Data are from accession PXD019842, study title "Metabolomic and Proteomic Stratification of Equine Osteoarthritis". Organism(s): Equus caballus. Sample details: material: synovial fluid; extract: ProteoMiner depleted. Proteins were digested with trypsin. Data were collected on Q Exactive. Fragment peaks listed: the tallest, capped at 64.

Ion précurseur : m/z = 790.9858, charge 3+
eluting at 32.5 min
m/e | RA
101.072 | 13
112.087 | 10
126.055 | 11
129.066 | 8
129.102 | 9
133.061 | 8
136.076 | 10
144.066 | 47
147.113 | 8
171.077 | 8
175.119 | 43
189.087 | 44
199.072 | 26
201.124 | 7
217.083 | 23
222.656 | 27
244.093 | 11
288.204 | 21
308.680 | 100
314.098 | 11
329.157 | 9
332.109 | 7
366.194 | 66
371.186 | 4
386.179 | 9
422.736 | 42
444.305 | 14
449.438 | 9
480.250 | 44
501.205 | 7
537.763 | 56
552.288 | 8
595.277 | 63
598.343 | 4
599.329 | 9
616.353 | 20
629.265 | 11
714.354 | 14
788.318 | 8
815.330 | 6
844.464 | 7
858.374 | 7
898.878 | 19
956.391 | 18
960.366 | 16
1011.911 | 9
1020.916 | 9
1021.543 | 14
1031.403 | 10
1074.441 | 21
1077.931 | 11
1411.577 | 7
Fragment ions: y1 = 175.119, y2 = 288.204, y3 = 444.305, y3²⁺ = 222.656, y5 = 616.353, y5²⁺ = 308.680, y6²⁺ = 366.194, y7 = 844.464, y7²⁺ = 422.736, y8²⁺ = 480.250, y9²⁺ = 537.763, y10²⁺ = 595.277, y12 = 1411.577, y16²⁺ = 898.878, y17²⁺ = 956.391, y19²⁺ = 1077.931, b2 = 217.083, b3 = 332.109, b7 = 788.318, b9 = 960.366, b10 = 1031.403, y5-H2O = 598.343, y5-NH3 = 599.329, y6-NH3 = 714.354, y18-NH3²⁺ = 1011.911, b2-H2O = 199.072, b3-H2O = 314.098, a2 = 189.087, int DQ = 244.093, int DGR = 329.157, int DGRG = 386.179, imm Q = 101.072, imm R-NH3 = 112.087
Proposed sequence: DTDQDGRGDAC[+47.9847]DDDIDGDRIR
Reliability: 0.90
Modifications: trioxidation on C11
Elemental formula: C87H139N31O45S
Monoisotopic mass: 2369.9262 Da
Precursor error: +3.9 ppm
Matched intensity: 79%
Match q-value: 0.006
Protein match: Cartilage oligomeric matrix protein (COMP, F6U3D3)
Measured neutral mass: 2369.936 Da